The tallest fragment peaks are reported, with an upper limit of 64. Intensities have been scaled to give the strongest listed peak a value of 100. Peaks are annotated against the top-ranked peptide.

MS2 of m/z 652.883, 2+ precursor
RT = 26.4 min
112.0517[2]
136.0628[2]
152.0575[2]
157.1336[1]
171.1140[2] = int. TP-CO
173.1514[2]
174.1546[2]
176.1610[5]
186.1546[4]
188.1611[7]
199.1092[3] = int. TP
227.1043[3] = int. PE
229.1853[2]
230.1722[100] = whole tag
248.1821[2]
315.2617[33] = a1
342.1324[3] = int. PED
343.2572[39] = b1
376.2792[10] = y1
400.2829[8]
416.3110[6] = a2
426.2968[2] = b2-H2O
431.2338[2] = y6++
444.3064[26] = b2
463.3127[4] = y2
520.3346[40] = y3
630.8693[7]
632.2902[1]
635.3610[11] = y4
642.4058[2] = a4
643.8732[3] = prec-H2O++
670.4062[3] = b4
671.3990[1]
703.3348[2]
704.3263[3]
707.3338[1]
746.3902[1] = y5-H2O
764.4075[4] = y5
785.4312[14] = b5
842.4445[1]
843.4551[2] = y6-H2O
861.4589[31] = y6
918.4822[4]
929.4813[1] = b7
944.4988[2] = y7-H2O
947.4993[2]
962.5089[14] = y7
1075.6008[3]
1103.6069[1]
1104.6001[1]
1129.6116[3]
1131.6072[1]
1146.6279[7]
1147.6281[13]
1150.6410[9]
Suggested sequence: (+229.16)-ITPEDGSK(+229.16)
Posterior probability: 0.99
Other possibilities: -
Calculated monoisotopic mass: 1303.7389 Da
Matched intensity: 78%
Backbone bonds with an ion: 7 of 7
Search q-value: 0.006
Termini: one end was not made by the enzyme
Order not shown by the fragments: none

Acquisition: Enzyme: trypsin. Precursors were fragmented using HCD.